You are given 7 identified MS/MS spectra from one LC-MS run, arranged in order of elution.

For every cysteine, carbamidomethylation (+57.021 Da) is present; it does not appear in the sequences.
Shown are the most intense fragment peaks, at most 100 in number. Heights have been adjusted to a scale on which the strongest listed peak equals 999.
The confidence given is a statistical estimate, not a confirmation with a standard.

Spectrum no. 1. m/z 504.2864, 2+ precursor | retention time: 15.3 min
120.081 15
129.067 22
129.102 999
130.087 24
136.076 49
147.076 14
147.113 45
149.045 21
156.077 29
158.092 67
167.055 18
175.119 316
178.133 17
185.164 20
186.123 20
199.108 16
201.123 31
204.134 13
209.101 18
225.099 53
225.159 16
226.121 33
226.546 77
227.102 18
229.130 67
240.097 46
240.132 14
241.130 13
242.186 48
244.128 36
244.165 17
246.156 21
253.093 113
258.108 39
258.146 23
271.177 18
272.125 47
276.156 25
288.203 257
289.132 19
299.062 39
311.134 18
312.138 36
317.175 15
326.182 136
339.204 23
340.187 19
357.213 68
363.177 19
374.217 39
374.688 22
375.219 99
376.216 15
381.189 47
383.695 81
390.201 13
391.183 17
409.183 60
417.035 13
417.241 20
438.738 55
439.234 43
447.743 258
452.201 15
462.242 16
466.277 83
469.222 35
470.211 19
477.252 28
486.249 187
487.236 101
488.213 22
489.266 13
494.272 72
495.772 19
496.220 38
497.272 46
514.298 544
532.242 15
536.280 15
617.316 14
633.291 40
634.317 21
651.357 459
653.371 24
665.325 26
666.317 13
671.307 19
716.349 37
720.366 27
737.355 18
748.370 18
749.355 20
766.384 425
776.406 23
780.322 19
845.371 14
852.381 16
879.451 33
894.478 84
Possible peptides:
1. IKDHPELR	99%
Peak annotations: 175.12 -> y1, 288.20 -> y2, 417.24 -> y3, 514.30 -> y4, 651.36 -> y5, 326.18 -> y5²⁺, 766.38 -> y6, 383.70 -> y6²⁺, 894.48 -> y7, 447.74 -> y7²⁺, 242.19 -> b2, 357.21 -> b3, 494.27 -> b4, 720.37 -> b6, 158.09 -> y1-NH3, 271.18 -> y2-NH3, 497.27 -> y4-NH3, 317.18 -> y5-H2O²⁺, 748.37 -> y6-H2O, 749.36 -> y6-NH3, 374.69 -> y6-H2O²⁺, 438.74 -> y7-H2O²⁺, 439.23 -> y7-NH3²⁺, 225.16 -> b2-NH3, 339.20 -> b3-H2O, 340.19 -> b3-NH3, 466.28 -> a4, 495.77 -> precursor-NH3²⁺, 199.11 -> int(PE-CO), 225.10 -> int(DH-CO), 227.10 -> int(PE), 244.13 -> int(KD), 253.09 -> int(DH), 381.19 -> int(KDH)

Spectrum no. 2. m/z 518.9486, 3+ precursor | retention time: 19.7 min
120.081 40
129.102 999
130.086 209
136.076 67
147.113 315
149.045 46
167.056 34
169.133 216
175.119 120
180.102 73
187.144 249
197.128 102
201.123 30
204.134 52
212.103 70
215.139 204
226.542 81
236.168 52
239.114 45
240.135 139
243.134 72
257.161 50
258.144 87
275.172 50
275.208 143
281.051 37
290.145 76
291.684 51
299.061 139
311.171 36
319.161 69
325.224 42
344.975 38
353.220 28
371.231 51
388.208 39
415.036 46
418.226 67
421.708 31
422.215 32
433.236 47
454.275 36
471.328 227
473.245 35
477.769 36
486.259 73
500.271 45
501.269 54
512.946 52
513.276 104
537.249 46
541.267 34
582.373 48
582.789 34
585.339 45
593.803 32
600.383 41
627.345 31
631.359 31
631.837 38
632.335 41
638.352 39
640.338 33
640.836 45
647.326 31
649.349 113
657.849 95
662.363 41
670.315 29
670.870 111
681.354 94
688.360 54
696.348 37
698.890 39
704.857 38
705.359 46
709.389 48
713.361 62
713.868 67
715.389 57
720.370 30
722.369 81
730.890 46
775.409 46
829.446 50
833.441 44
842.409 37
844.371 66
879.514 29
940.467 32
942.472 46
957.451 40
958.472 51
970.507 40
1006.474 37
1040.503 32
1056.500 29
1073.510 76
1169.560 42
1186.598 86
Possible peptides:
1. HTNRWFKPNVQK	99%
Peak annotations: 147.11 -> y1, 275.17 -> y2, 585.34 -> y5, 709.39 -> y11²⁺, 239.11 -> b2, 842.41 -> b6, 421.71 -> b6²⁺, 970.51 -> b7, 640.84 -> b10²⁺, 704.86 -> b11²⁺, 129.10 -> y1-H2O, 130.09 -> y1-NH3, 257.16 -> y2-H2O, 258.14 -> y2-NH3, 582.79 -> b9-NH3²⁺, 631.84 -> b10-H2O²⁺, 696.35 -> b11-NH3²⁺, 512.95 -> precursor-H2O³⁺, 513.28 -> precursor-NH3³⁺, 120.08 -> immonium F, 632.34 -> b10-H2O²⁺ 13C, 705.36 -> b11²⁺ 13C
Likely interfering peptide: IEKLDENDEPVKK [z=3] - 243.13 -> b2, 275.21 -> y2, 371.23 -> b3, 471.33 -> y4, 829.45 -> y7, 957.45 -> b8, 1073.51 -> y9, 1186.60 -> y10

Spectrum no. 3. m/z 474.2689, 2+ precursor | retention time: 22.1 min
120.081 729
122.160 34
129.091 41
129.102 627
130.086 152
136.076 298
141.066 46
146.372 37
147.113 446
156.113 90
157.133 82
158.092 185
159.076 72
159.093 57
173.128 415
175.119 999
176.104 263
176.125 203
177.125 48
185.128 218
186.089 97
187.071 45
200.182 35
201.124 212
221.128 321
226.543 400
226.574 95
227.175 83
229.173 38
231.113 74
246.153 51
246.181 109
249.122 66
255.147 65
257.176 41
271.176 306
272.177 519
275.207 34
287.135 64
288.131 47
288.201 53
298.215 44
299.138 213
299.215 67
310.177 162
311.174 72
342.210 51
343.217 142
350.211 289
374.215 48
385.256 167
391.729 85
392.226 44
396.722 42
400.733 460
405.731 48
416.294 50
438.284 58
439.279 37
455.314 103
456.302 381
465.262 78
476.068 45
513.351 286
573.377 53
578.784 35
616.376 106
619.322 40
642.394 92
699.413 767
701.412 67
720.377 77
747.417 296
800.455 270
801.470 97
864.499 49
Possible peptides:
1. FTGEKLPR	99%
Peak annotations: 175.12 -> y1, 385.26 -> y3, 513.35 -> y4, 257.18 -> y4²⁺, 642.39 -> y5, 699.41 -> y6, 350.21 -> y6²⁺, 800.46 -> y7, 400.73 -> y7²⁺, 249.12 -> b2, 158.09 -> y1-NH3, 255.15 -> y2-NH3, 391.73 -> y7-H2O²⁺, 392.23 -> y7-NH3²⁺, 231.11 -> b2-H2O, 288.13 -> b3-H2O, 221.13 -> a2, 465.26 -> precursor-H2O²⁺, 141.07 -> int(TG-H2O), 159.08 -> int(TG), 187.07 -> int(GE), 120.08 -> immonium F

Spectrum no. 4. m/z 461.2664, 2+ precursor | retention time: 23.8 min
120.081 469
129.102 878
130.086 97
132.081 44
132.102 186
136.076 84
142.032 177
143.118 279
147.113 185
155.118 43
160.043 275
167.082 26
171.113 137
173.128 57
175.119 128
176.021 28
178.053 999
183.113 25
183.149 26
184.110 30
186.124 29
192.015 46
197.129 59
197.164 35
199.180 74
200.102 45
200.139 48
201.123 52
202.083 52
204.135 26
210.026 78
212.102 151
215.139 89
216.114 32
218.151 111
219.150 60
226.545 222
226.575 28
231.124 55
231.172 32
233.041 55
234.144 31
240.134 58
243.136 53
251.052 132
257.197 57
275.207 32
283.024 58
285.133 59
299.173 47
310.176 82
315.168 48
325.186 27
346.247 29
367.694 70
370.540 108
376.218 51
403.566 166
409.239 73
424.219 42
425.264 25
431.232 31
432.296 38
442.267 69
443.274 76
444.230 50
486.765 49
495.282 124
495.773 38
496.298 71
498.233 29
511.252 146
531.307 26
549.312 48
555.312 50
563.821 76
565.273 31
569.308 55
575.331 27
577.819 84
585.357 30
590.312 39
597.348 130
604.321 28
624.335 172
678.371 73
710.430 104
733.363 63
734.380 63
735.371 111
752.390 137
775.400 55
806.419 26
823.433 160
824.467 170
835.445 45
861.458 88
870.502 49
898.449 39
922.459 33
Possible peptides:
1. PNLTAHLR	90%
Peak annotations: 175.12 -> y1, 425.26 -> y3, 496.30 -> y4, 597.35 -> y5, 299.17 -> y5²⁺, 710.43 -> y6, 824.47 -> y7, 212.10 -> b2, 325.19 -> b3, 184.11 -> a2
Likely interfering peptide: VAQLSNYK [z=2] - 147.11 -> y1, 171.11 -> b2, 310.18 -> y2, 424.22 -> y3, 511.25 -> y4, 624.34 -> y5, 752.39 -> y6, 823.43 -> y7

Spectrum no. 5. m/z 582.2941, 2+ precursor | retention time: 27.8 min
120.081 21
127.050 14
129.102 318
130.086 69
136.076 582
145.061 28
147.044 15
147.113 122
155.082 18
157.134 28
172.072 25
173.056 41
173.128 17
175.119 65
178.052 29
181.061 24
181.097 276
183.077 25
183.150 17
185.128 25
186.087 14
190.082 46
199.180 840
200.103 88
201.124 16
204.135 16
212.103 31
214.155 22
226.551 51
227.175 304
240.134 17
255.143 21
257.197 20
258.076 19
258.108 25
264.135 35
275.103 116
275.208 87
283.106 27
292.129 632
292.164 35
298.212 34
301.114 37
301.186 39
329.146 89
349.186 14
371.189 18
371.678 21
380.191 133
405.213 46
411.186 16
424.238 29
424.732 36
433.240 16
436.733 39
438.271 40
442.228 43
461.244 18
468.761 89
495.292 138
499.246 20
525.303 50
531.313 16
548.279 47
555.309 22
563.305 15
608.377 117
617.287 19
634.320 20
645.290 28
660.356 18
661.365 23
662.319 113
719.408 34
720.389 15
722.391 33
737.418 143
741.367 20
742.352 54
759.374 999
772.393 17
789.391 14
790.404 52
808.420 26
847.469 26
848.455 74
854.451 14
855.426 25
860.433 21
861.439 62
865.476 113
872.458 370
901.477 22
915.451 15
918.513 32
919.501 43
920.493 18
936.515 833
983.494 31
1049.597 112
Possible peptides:
1. YQLPNSSAQR	99%
Peak annotations: 175.12 -> y1, 461.24 -> y4, 548.28 -> y5, 662.32 -> y6, 759.37 -> y7, 380.19 -> y7²⁺, 872.46 -> y8, 436.73 -> y8²⁺, 292.13 -> b2, 405.21 -> b3, 645.29 -> y6-NH3, 741.37 -> y7-H2O, 742.35 -> y7-NH3, 371.19 -> y7-H2O²⁺, 371.68 -> y7-NH3²⁺, 854.45 -> y8-H2O, 855.43 -> y8-NH3, 983.49 -> y9-NH3, 275.10 -> b2-NH3, 264.14 -> a2, 136.08 -> immonium Y
Likely interfering peptide: IIAQEIGYKK [z=2] - 147.11 -> y1, 227.18 -> b2, 275.21 -> y2, 298.21 -> b3, 438.27 -> y3, 495.29 -> y4, 555.31 -> b5, 608.38 -> y5, 737.42 -> y6, 865.48 -> y7, 936.52 -> y8, 1049.60 -> y9

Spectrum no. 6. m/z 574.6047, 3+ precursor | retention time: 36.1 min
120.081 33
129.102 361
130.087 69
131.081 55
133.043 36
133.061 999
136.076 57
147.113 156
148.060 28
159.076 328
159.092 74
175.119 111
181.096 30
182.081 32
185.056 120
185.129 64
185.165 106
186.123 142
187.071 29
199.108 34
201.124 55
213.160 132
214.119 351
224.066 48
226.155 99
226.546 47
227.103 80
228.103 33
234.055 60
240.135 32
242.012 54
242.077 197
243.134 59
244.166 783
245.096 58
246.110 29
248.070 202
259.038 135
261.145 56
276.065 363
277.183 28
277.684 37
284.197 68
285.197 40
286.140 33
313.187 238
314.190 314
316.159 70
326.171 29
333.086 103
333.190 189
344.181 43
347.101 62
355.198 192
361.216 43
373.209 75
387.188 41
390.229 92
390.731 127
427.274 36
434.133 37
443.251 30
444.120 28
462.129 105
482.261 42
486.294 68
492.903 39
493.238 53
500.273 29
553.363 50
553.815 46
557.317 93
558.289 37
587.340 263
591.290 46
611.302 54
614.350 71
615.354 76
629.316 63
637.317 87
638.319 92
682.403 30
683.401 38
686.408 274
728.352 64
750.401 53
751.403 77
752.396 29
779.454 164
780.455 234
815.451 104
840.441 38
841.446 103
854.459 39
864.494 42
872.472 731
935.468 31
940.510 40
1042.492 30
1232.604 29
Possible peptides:
1. TGSPM[Oxidation]YEVIHANMQK	90%
Peak annotations: 147.11 -> y1, 591.29 -> y5, 728.35 -> y6, 841.45 -> y7, 940.51 -> y8, 1232.60 -> y10, 492.90 -> y12³⁺, 159.08 -> b2, 246.11 -> b3, 129.10 -> y1-H2O, 130.09 -> y1-NH3, 131.08 -> a2, 136.08 -> immonium Y, 493.24 -> y12³⁺ 13C
Likely interfering peptide: DCGEVTLEPK [z=2] - 244.17 -> y2, 276.07 -> b2, 333.09 -> b3, 373.21 -> y3, 462.13 -> b4, 486.29 -> y4, 587.34 -> y5, 686.41 -> y6, 815.45 -> y7, 872.47 -> y8

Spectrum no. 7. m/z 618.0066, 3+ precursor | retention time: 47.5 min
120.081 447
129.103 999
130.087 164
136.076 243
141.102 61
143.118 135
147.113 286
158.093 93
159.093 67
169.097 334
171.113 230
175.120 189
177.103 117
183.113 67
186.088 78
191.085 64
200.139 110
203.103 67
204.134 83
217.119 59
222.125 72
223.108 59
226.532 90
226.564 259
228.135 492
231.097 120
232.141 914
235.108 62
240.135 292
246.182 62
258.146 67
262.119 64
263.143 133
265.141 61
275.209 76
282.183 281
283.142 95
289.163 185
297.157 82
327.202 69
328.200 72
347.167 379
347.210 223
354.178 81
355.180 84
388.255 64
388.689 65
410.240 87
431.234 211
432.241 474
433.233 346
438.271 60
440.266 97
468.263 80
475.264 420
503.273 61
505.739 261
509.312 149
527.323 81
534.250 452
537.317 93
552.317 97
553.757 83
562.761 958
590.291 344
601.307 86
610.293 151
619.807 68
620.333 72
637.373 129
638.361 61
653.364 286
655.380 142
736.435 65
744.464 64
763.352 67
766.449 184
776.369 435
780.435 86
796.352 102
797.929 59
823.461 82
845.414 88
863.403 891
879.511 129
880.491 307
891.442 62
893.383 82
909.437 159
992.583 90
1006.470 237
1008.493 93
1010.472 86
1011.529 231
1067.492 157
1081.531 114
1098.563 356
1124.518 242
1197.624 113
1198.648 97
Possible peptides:
1. EKGIVQVSMNLTNYKK	99%
Peak annotations: 147.11 -> y1, 275.21 -> y2, 438.27 -> y3, 552.32 -> y4, 653.36 -> y5, 766.45 -> y6, 880.49 -> y7, 1011.53 -> y8, 1098.56 -> y9, 1197.62 -> y10, 797.93 -> y14²⁺, 258.15 -> b2, 527.32 -> b5, 655.38 -> b6, 129.10 -> y1-H2O, 130.09 -> y1-NH3, 432.24 -> y7-NH3²⁺, 1081.53 -> y9-NH3, 240.14 -> b2-H2O, 297.16 -> b3-H2O, 410.24 -> b4-H2O, 509.31 -> b5-H2O, 637.37 -> b6-H2O, 638.36 -> b6-NH3, 736.44 -> b7-H2O, 823.46 -> b8-H2O, 327.20 -> int(VQV), 136.08 -> immonium Y

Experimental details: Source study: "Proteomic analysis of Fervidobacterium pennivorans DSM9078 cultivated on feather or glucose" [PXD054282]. Organism: Fervidobacterium pennivorans DSM 9078. The study asks which enzymes the thermophilic anaerobe Fervidobacterium pennivorans DSM 9078 uses to degrade chicken feather keratin. Cells were grown with feather or glucose as the sole carbon source, and both the cellular proteome and the exoproteome were analysed by label-free shotgun proteomics. Sample conditions: strain: DSM 9078; genome: CP003260. Proteolytic enzyme: trypsin. What were the spectra measured on? Orbitrap Exploris 480.